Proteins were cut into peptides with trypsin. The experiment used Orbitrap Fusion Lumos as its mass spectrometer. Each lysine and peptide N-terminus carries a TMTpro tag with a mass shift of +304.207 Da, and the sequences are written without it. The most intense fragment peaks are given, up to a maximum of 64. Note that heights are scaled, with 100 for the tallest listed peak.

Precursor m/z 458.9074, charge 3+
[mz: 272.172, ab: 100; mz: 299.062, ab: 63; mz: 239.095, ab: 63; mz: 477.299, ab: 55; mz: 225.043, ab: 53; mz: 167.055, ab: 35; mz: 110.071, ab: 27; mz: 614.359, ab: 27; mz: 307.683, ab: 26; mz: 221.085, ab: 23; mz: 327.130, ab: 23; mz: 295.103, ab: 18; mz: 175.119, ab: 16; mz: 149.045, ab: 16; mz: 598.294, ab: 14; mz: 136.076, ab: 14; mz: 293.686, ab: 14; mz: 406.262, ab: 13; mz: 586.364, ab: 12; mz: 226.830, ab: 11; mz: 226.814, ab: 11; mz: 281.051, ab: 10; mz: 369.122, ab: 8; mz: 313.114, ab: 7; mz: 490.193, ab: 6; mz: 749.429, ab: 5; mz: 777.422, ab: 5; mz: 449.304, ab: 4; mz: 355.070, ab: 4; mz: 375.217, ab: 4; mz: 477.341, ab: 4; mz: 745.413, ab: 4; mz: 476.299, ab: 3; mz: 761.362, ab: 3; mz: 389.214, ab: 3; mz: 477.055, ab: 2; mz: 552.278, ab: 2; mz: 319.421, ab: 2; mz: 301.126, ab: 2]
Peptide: TAHYPNDPR [99%]
Molecular formula: C54[13C]7H92N16[15N]2O18 | Explained intensity: 50% | Cleavages seen: 6 of 8 | Observed mass: 1373.700 Da | Order not fixed by the main ion series: P5-D7
Interpreted peaks:
110.071  Imm-H
136.076  Imm-Y
175.119  y1
272.172  y2
307.683  b3++
327.130  int(PND)
389.214  b4++
406.262  b1
449.304  a2
477.299  b2
490.193  int(YPND)
552.278  b7++
586.364  a3
598.294  y5
614.359  b3
749.429  a4
761.362  y6
777.422  b4